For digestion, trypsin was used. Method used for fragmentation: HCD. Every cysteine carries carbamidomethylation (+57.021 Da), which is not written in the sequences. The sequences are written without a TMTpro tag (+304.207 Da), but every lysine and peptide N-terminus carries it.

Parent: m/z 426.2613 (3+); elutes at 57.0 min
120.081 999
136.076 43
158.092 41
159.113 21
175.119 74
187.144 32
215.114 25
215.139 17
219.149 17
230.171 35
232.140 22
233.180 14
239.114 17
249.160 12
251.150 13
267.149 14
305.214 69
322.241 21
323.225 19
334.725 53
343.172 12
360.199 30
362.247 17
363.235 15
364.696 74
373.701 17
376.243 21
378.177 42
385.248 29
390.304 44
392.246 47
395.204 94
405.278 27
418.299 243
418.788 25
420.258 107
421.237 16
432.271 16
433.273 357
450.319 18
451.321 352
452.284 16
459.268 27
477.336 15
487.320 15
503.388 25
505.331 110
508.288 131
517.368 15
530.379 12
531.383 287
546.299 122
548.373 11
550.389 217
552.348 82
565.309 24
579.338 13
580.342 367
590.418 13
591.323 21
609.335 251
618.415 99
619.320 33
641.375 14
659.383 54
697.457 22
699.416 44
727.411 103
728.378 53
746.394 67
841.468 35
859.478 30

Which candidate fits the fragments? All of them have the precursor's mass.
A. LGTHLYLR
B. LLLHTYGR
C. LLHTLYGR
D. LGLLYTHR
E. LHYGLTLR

Which one? C, LLHTLYGR.

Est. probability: 0.99
Annotation: 531.38 b2 | 609.34 y5 | 418.30 b1 | 508.29 y4 | 420.26 parent-H2O^3 | 395.20 y3 | 175.12 y1 | 364.70 y6-H2O^2 | 305.21 intact tag | 746.39 y6 | 728.38 y6-H2O | 334.73 b3^2 | 390.30 a1 | 136.08 imm Y | 378.18 y3-NH3 | 158.09 y1-NH3 | 841.47 y7-H2O | 859.48 y7 | 385.25 b4^2 | 215.11 y2-NH3 | 503.39 a2 | 232.14 y2 | 376.24 b4-H2O^2 | 591.32 y5-H2O | 373.70 y6^2 | 421.24 y7-H2O^2